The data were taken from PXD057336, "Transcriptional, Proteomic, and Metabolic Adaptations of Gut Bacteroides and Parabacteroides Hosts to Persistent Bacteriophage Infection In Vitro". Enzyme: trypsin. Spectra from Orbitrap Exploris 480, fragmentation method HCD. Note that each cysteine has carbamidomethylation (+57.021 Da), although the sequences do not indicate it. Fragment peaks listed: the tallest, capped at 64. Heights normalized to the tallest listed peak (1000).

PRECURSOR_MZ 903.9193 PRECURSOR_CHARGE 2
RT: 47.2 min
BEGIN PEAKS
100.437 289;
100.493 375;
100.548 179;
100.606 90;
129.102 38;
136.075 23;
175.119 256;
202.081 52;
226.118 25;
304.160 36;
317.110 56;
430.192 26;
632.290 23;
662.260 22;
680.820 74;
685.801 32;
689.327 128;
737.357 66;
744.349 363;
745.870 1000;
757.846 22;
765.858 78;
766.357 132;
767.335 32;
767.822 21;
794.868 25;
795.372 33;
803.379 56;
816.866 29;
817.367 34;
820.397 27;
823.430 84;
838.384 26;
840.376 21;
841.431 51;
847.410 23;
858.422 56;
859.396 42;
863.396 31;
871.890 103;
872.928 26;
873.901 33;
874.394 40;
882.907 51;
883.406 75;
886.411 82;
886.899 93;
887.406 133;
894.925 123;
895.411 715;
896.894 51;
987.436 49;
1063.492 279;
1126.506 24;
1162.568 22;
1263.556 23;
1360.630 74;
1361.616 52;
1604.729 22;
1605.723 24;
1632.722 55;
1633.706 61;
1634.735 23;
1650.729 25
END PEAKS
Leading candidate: NSDLPHRQDFCYVR
Assignment confidence: 0.99
Could also be: none found
Formula: C77H115N25O24S; Calculated monoisotopic mass: 1805.8268 Da; Observed mass: 1805.824 Da; Stretches of unproven order: N1-S2, P5-R7, Q8-D9, F10-C11
Fragment annotation: 745.870 y11^2, 895.411 precursor-17^2, 744.349 y5, 1063.492 b9, 175.119 y1, 689.327 y10^2, 894.925 precursor-18^2, 680.820 y10-17^2, 1360.630 y10-17, 737.357 y11-17^2, 317.110 b3, 803.379 y12^2, 1632.722 b13, 202.081 b2, 987.436 y7, 817.367 b13^2 isotope, 795.372 y12-17^2 isotope, 767.335 b12^2, 685.801 b11^2, 816.866 b13^2, 820.397 b7, 430.192 b4, 838.384 y13-17^2, 794.868 y12-17^2, 1605.723 a13 isotope, 1126.506 y8-17, 1263.556 y9-17, 136.075 immonium Y, 632.290 y9-17^2, 1604.729 a13